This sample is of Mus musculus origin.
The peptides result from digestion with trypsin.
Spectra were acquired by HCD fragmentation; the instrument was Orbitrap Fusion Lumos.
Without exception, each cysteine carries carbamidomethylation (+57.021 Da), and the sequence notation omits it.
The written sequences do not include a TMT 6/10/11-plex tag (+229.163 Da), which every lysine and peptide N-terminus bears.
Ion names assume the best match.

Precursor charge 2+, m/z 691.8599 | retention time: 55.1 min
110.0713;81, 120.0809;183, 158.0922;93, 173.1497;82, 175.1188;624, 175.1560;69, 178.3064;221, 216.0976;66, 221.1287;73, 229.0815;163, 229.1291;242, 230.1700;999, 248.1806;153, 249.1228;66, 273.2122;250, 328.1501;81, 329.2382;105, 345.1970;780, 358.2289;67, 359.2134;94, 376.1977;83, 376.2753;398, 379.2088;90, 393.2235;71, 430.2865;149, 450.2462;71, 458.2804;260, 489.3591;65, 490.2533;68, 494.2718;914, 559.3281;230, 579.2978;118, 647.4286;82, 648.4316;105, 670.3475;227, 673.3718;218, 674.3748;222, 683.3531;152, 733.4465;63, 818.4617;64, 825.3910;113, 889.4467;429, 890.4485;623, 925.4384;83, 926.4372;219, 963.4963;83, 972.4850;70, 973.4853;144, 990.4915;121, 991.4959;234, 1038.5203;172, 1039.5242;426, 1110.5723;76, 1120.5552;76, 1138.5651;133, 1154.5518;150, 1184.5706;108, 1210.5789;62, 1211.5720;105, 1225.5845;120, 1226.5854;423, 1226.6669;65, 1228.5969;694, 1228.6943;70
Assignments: 120.0809 Imm-F, 158.0922 y1-NH3, 175.1188 y1, 229.1291 y2-NH3, 230.1700 intact tag, 345.1970 b1, 376.1977 y3-NH3, 393.2235 y3, 430.2865 a2, 458.2804 b2, 494.2718 y4, 559.3281 b3, 673.3718 b4, 889.4467 b6, 925.4384 y8, 972.4850 b7-H2O, 990.4915 b7, 1038.5203 y9
Candidate sequences:
#1 DITNTDTFAR | 99%
Modified residues: only the fixed ones; Formula: C56[13C]4H96N15[15N]O21; Monoisotopic mass: 1381.7040 Da; Precursor error: +0.9 ppm; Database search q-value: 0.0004; Organism: Mus musculus